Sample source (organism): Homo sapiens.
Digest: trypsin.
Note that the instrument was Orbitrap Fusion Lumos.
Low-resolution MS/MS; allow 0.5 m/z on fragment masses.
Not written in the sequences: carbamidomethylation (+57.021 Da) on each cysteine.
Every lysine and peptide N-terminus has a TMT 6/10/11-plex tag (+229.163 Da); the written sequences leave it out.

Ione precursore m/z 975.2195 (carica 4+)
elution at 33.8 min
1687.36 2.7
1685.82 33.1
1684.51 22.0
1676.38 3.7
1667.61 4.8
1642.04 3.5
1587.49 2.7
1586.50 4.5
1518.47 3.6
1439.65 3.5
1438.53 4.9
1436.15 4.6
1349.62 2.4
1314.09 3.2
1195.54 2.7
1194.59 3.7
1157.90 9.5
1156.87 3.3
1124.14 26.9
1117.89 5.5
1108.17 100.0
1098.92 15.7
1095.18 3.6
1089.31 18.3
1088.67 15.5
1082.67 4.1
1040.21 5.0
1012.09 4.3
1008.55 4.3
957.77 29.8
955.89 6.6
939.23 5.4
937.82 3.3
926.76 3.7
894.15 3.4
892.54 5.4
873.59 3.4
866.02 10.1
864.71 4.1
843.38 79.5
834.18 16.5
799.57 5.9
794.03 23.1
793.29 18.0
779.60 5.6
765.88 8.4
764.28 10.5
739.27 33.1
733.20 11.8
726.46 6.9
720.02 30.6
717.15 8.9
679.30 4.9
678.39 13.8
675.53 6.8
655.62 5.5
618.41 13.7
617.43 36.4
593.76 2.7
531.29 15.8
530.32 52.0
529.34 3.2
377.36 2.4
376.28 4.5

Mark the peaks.
y1 376.28 | y3 530.32 | y4 617.43 | y5 764.28 | b4 678.39 | b7 1008.55 | b9 1194.59 | b11 1438.53 | b11++ 720.02 | b12++ 793.29 | y17-H2O+++ 765.88 | b17-H2O++ 1012.09 | y16-H2O++ or y16-NH3++ 1098.92 | y3 13C 531.29 | y4 13C 618.41 | b4 13C 679.30 | b9 13C 1195.54 | b11 13C 1439.65

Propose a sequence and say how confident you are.
AS[Phospho]PITNDGEDEFVPSDGLDKDEYTFSPGK
How sure: 95%